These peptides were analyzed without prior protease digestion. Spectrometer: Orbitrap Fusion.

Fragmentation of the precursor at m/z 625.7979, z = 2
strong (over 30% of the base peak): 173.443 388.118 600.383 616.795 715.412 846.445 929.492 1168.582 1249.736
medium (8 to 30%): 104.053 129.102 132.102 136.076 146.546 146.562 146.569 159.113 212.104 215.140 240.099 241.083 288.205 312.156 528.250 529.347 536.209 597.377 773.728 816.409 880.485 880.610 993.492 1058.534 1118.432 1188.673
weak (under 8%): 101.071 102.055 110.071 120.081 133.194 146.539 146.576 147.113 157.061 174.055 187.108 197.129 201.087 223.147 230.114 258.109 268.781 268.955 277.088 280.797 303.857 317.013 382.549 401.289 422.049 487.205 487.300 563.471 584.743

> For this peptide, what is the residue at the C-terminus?
Leucine or isoleucine, symbol L/I.

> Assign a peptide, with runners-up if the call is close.
QEM(ox)MDAQLRL (prob. 99%)

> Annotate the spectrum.
a1 = 101.071; immonium E = 102.055; immonium M = 104.053; y1 = 132.102; a2 = 230.114; b2-H2O = 240.099; b2-NH3 = 241.083; b2 = 258.109; int EM(ox) = 277.088; y2 = 288.205; b3-NH3 = 388.118; y3 = 401.289; y4 = 529.347; y5 = 600.383; precursor-H2O²⁺ = 616.795; y6 = 715.412; y7 = 846.445; y8-CH4SO = 929.492; y8 = 993.492; y9-CH4SO = 1058.534

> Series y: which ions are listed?
y1, y2, y3, y4, y5, y6, y7 and y8.